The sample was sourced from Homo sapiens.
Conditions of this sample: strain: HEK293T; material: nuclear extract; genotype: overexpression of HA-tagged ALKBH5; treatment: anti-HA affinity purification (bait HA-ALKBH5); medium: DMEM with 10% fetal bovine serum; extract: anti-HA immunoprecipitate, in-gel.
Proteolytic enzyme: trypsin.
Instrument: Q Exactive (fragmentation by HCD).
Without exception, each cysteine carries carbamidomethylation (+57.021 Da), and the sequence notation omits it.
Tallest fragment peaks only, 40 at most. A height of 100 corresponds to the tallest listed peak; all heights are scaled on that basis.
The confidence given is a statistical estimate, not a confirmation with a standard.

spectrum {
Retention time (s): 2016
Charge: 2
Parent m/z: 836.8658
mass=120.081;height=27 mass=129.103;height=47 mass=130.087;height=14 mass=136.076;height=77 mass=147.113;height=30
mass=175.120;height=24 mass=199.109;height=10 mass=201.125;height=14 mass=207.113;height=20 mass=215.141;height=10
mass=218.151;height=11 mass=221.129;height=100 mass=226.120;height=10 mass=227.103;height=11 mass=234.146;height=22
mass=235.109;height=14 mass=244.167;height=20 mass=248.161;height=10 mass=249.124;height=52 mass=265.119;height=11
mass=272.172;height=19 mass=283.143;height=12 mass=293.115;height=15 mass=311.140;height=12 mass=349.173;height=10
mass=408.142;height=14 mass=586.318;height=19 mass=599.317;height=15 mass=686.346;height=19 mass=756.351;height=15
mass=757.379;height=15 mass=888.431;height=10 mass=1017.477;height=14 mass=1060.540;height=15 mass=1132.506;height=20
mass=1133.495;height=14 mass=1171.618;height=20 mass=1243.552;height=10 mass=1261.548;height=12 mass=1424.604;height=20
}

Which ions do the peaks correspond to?
147.113 is y1; 234.146 is y2; 349.173 is y3; 599.317 is y5; 686.346 is y6; 757.379 is y7; 888.431 is y8; 1017.477 is y9; 1132.506 is y10; 1261.548 is y11; 1424.604 is y12; 249.124 is b2; 129.103 is y1-H2O; 130.087 is y1-NH3; 221.129 is a2; 265.119 is internal YE-CO; 283.143 is internal FY-CO; 293.115 is internal YE; 311.140 is internal FY; 408.142 is internal YED; 120.081 is imm F; 136.076 is imm Y

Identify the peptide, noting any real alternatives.
TFYEDEMASHLDSK [high]